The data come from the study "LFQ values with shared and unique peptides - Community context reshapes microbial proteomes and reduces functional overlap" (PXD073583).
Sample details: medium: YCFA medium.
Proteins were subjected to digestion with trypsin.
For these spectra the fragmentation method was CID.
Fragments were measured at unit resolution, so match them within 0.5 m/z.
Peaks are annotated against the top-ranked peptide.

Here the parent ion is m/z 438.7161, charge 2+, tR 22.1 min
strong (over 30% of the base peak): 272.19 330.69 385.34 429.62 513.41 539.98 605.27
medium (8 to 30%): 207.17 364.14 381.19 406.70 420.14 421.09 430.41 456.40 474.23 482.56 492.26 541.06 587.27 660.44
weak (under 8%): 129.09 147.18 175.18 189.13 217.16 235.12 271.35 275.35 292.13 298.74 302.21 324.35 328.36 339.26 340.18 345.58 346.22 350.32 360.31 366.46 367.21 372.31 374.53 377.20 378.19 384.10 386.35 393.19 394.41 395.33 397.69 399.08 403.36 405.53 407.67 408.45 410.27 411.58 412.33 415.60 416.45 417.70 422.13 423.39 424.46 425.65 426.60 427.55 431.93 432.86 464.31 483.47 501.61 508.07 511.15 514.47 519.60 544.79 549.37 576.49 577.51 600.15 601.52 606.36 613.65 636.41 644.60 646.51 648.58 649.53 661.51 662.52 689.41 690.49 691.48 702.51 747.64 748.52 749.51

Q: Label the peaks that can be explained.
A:
* 175.18 = y(1)
* 189.13 = a(2)
* 217.16 = b(2)
* 272.19 = y(2)
* 330.69 = y(6) 2+
* 346.22 = b(3)-H2O
* 364.14 = b(3)
* 381.19 = y(7) 2+
* 385.34 = y(3)
* 386.35 = y(3) iso1
* 421.09 = b(4)
* 422.13 = b(4) iso1
* 429.62 = prec-H2O 2+
* 456.40 = y(4)
* 474.23 = b(5)-H2O
* 492.26 = b(5)
* 513.41 = y(5)
* 514.47 = y(5) iso1
* 587.27 = b(6)-H2O
* 605.27 = b(6)
* 606.36 = b(6) iso1
* 660.44 = y(6)
* 661.51 = y(6) iso1

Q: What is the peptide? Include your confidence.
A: {"DTM[Oxidation]GAIPR": "99%"}

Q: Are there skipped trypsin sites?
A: No, none.

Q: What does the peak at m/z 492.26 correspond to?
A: m/z 492.26 = b(5); the first 5 residues (DTMGA), charge 1+.

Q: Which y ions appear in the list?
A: y1, y2, y3, y4, y5, y6 and y7.